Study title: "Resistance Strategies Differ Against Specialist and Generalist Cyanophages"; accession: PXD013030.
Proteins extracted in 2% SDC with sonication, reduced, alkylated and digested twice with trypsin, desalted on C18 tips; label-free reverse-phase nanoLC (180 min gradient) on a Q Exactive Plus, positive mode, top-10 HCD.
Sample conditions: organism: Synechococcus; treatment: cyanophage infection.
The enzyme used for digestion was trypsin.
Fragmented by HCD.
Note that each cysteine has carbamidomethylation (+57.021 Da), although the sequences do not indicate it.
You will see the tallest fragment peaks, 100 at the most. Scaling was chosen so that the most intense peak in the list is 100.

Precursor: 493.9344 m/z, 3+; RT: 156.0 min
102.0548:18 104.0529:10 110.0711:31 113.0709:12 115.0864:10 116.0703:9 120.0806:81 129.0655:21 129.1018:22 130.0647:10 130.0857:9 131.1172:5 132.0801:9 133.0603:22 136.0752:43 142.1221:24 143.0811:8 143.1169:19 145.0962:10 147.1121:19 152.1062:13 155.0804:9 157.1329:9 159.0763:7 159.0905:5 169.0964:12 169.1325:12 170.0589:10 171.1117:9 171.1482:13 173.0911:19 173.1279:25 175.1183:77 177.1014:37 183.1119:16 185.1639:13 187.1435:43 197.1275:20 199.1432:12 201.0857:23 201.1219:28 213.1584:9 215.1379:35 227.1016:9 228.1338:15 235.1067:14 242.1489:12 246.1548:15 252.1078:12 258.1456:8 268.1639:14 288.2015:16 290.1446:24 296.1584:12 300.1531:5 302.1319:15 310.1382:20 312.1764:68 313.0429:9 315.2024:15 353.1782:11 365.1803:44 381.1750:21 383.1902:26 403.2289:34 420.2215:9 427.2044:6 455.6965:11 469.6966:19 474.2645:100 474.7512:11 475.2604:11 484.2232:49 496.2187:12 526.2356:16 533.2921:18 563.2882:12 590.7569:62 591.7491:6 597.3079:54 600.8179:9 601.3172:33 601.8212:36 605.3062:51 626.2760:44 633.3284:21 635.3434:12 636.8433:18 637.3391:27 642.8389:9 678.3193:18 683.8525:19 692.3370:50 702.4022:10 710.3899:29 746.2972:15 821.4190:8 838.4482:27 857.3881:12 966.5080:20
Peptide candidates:
  LTAEVQQLLGDHR (99%)
Mods: none | Calculated mass: 1478.7841 Da | Share of listed intensity explained: 28% | Bond coverage: 11 of 12 | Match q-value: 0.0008 | Observed mass: 1478.781 Da | Termini: one end was not made by the enzyme | Residues the ladder does not order: A3-E4
Fragment annotation: 175.1183 -> y1 +R, 312.1764 -> y2 +H, 427.2044 -> y3 +D, 484.2232 -> y4 +G, 597.3079 -> y5 +L, 710.3899 -> y6 +L, 838.4482 -> y7 +Q, 966.5080 -> y8 +Q, 533.2921 -> y9(2+) +V, 633.3284 -> y11(2+) +AE, 683.8525 -> y12(2+) +T, 215.1379 -> b2 +LT, 821.4190 -> y7-NH3, 474.7512 -> y8-H2O(2+), 197.1275 -> b2-H2O, 268.1639 -> b3-H2O, 187.1435 -> a2, 300.1531 -> int AEV, 302.1319 -> int TAE, 102.0548 -> imm E, 110.0711 -> imm H